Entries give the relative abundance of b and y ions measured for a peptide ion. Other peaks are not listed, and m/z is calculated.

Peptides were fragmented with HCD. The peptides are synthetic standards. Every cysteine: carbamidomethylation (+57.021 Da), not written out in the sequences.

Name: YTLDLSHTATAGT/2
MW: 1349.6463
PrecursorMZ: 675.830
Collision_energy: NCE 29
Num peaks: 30
120.066 48 y1
177.087 51 y2
248.124 7 y3
265.118 100 b2
349.172 9 y4
378.202 2 b3
420.209 3 y5
466.230 5 b8++
493.229 22 b4
501.748 4 b9++
521.257 5 y6
543.775 11 y11++
552.272 9 b10++
587.791 3 b11++
594.299 2 y12++
606.313 2 b5
616.301 4 b12++
658.315 13 y7
693.345 1 b6
745.348 17 y8
830.404 6 b7
858.432 11 y9
931.452 9 b8
973.458 23 y10
1002.489 16 b9
1086.543 42 y11
1103.537 18 b10
1174.574 13 b11
1187.590 9 y12
1231.595 8 b12

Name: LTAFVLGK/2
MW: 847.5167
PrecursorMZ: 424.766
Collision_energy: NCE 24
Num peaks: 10
147.113 5 y1
204.134 7 y2
215.139 46 b2
317.218 7 y3
368.224 4 y7++
532.313 4 b5
563.355 20 y5
634.392 100 y6
645.397 9 b6
735.440 54 y7

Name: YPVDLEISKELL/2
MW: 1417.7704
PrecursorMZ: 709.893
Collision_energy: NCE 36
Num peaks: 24
132.102 29 y1
245.186 33 y2
261.123 100 b2
360.192 19 b3
374.229 3 y3
475.219 56 b4
502.324 35 y4
587.803 15 b10++
588.303 27 b5
589.356 42 y5
628.361 7 y11++
644.345 5 b11++
702.440 17 y6
717.345 44 b6
830.429 22 b7
831.482 15 y7
917.461 10 b8
944.566 8 y8
1045.556 7 b9
1059.593 22 y9
1158.662 11 y10
1174.599 8 b10
1255.714 4 y11
1287.683 2 b11

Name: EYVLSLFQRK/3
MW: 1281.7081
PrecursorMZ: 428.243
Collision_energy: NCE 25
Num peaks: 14
147.113 3 y1
289.674 4 y4++
293.113 2 b2
303.214 1 y2
346.216 9 y5++
389.732 62 y6++
431.272 5 y3
446.274 100 y7++
495.808 58 y8++
577.340 5 y9++
578.341 17 y4
691.425 7 y5
778.457 17 y6
891.541 2 y7

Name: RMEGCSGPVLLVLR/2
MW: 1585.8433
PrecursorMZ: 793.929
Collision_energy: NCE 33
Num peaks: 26
175.119 100 y1
288.149 4 b2
288.203 6 y2
387.271 4 y3
389.652 5 b7++
417.191 25 b3
438.179 9 b8++
477.311 11 y9++
487.713 11 b9++
500.355 4 y4
544.255 21 b10++
600.797 14 b11++
613.440 5 y5
634.244 3 b5
650.331 5 b12++
721.276 4 b6
809.561 7 y7
866.582 9 y8
953.614 8 y9
974.418 25 b9
1087.502 27 b10
1113.645 5 y10
1170.666 26 y11
1200.586 16 b11
1412.739 27 b13
1430.749 21 y13